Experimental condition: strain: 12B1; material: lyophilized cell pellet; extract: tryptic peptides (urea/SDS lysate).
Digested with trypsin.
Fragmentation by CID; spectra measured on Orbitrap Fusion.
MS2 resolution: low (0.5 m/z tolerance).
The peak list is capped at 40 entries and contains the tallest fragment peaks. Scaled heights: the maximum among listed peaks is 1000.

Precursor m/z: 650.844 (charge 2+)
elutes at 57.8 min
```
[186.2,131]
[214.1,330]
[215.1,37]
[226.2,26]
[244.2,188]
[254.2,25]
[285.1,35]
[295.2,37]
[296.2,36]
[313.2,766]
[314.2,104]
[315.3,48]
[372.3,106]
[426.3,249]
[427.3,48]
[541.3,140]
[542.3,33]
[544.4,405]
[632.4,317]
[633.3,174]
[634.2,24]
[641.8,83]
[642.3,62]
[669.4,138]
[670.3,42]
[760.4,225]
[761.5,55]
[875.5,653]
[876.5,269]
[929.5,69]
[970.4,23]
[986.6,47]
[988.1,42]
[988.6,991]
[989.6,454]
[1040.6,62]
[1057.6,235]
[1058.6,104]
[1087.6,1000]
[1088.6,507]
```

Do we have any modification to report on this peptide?
No modifications to list.

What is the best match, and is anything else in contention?
1) NVVIDQPYGAPK [0.99]

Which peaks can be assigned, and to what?
186.2 a2 | 214.1 b2 | 226.2 y2-H2O | 244.2 y2 | 285.1 a3 | 295.2 b3-H2O | 313.2 b3 | 315.3 y3 | 372.3 y4 | 426.3 b4 | 427.3 b4 iso1 | 541.3 b5 | 542.3 b5 iso1 | 544.4 y10 2+ | 632.4 y6 | 633.3 y6 iso1 | 641.8 prec-H2O 2+ | 669.4 b6 | 670.3 b6 iso1 | 760.4 y7 | 761.5 y7 iso1 | 875.5 y8 | 876.5 y8 iso1 | 929.5 b8 | 986.6 b9 | 988.6 y9 | 989.6 y9 iso1 | 1040.6 b10-NH3 | 1057.6 b10 | 1058.6 b10 iso1 | 1087.6 y10 | 1088.6 y10 iso1

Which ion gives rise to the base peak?
The peak at m/z 1087.6 belongs to y10, i.e. the last 10 residues (VIDQPYGAPK), charge 1+.

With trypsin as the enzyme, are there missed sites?
There are none.

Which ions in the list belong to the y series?
y2, y3, y4, y6, y7, y8, y9 and y10.